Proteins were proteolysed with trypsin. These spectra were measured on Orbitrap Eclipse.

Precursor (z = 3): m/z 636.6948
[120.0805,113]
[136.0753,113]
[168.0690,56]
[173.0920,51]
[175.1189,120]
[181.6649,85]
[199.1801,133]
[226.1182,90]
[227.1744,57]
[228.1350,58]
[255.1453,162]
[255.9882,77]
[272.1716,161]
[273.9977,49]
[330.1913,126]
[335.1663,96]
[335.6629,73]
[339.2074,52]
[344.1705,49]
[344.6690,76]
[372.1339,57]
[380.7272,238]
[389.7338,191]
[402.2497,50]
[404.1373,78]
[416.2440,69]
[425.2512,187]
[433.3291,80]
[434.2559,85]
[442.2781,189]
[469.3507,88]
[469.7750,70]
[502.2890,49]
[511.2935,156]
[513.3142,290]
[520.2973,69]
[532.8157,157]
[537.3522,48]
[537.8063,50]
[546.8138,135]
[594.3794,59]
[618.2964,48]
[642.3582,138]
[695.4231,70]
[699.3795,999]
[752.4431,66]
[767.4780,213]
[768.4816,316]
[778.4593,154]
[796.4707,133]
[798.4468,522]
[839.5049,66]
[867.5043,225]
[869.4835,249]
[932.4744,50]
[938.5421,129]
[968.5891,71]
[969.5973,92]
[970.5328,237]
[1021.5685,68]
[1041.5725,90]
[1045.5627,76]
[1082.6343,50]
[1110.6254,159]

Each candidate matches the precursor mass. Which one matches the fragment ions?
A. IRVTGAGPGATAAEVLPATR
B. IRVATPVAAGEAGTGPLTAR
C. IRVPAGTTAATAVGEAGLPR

Final answer: C, IRVPAGTTAATAVGEAGLPR. Matched b and y ions per candidate: 2 for A, 1 for B and 19 for C.

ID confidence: very high, 99%
Fragment assignments:
173.0920 → int. TA
175.1189 → y(1)
226.1182 → int. PAG
228.1350 → int. AVG
255.1453 → y(2)-NH3
272.1716 → y(2)
339.2074 → b(7)-H2O 2+
389.7338 → b(8)-H2O 2+
425.2512 → y(4)-NH3
434.2559 → b(9) 2+
442.2781 → y(4)
469.7750 → b(10) 2+
511.2935 → b(11)-H2O 2+
513.3142 → y(5)
520.2973 → b(11) 2+
537.3522 → b(5)
546.8138 → b(12)-H2O 2+
642.3582 → y(6)
695.4231 → b(7)
699.3795 → y(7)
778.4593 → b(8)-H2O
796.4707 → b(8)
798.4468 → y(8)
839.5049 → a(9)
867.5043 → b(9)
869.4835 → y(9)
938.5421 → b(10)
970.5328 → y(10)
1041.5725 → y(11)
1082.6343 → a(12)
1110.6254 → b(12)